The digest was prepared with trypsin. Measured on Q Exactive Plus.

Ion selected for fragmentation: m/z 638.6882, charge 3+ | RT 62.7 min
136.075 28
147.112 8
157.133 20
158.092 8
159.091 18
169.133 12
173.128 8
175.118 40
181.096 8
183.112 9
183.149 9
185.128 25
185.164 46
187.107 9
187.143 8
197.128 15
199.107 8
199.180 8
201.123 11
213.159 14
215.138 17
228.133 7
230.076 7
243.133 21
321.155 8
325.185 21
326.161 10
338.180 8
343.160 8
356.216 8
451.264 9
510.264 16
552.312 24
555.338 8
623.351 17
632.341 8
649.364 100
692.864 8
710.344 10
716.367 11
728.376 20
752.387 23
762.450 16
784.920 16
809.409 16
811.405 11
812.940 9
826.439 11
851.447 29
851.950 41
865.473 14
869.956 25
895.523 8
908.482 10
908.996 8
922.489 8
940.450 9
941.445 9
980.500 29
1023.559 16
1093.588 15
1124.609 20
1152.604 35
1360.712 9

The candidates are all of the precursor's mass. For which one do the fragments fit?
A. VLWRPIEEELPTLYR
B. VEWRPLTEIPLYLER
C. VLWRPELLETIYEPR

Answer: A

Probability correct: 0.99
Peak annotations:
y5 649.364
a2 185.164
y13(2+) iso1 851.950
y1 175.118
b9 1152.604
y13(2+) 851.447
imm(Y) 136.075
y4 552.312
internal-IE 243.133
y5(2+) 325.185
a9 1124.609
imm(W) 159.091
internal-TL 215.138
y6 762.450
b8 1023.559
internal-TL-H2O 197.128
b2 213.159
y3 451.264
y1-NH3 158.092
internal-PT-H2O 181.096
y2-NH3 321.155
internal-PT 199.107
y2 338.180
b4 555.338
y5-NH3 632.341
internal-TL-CO 187.143